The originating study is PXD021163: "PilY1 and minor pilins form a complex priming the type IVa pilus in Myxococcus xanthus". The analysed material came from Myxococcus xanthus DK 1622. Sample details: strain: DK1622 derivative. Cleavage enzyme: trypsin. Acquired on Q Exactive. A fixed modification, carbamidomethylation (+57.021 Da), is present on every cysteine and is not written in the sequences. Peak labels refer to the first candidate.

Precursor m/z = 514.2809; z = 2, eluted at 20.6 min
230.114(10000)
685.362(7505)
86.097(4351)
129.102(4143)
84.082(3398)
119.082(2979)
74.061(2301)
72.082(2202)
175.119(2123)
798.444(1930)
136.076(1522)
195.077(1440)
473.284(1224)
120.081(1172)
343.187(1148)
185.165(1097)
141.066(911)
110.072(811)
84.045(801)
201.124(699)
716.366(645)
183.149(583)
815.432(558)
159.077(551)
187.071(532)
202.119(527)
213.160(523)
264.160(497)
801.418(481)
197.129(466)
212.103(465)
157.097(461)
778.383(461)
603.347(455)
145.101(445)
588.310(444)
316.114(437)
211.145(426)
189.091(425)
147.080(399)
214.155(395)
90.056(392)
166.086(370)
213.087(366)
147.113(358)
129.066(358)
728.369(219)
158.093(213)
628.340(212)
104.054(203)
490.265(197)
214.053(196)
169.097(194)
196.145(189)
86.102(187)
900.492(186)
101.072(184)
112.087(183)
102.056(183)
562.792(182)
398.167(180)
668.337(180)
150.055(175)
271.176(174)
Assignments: {"a(1)": 74.061, "Q-NH3 immonium": 84.045, "L/I immonium": 86.097, "Q immonium": 101.072, "R-NH3 immonium": 112.087, "y(1)-NH3": 158.093, "y(1)": 175.119, "int IP-CO": 183.149, "a(2)": 202.119, "int IP": 211.145, "b(2)-H2O": 212.103, "b(2)-NH3": 213.087, "b(2)": 230.114, "y(2)-NH3": 271.176, "y(6)^2": 343.187, "int PDNA": 398.167, "y(4)": 473.284, "y(5)": 588.310, "y(6)-NH3": 668.337, "y(6)": 685.362, "y(7)": 798.444}
Interpretation: TQIPDNALR
How sure: 0.99
Chemical formula: C43H74N14O15 | Calculated mass: 1026.5458 Da | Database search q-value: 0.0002 | Organism: Myxococcus xanthus | Precursor neutral mass: 1026.547 Da | Order not fixed by the main ion series: T1-Q2, N6-L8